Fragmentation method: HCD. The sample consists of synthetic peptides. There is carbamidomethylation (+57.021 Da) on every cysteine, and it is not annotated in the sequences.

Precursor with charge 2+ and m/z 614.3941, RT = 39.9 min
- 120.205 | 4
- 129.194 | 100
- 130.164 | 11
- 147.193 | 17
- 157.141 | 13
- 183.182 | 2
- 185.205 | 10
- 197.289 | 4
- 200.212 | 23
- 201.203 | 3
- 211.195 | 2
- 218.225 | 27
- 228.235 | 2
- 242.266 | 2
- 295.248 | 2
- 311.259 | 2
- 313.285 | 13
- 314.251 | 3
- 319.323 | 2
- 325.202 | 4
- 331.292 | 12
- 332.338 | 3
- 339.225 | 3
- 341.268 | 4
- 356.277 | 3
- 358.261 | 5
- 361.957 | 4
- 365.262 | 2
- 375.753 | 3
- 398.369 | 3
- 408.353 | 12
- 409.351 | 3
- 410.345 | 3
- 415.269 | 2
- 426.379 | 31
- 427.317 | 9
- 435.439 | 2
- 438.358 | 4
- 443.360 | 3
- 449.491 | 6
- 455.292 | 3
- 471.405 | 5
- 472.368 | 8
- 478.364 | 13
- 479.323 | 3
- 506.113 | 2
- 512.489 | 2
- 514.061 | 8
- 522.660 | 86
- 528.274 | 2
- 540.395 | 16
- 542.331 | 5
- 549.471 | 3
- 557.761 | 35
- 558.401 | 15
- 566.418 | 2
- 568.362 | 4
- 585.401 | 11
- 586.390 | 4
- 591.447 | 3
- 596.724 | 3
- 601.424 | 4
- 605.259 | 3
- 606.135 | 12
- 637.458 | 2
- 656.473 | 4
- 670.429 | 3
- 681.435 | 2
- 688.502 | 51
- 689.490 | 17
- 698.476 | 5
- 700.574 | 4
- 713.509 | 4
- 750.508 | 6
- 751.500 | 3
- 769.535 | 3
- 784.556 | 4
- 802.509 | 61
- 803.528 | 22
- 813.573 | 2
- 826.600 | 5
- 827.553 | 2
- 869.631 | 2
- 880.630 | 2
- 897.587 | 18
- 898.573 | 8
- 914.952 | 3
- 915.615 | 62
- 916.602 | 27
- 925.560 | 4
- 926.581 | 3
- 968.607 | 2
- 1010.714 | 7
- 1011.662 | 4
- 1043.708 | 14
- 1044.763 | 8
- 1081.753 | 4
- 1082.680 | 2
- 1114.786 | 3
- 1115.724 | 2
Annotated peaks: b7(2+) (375.753)
Possible identities: {"LAKLNPLFIAK": "60%"}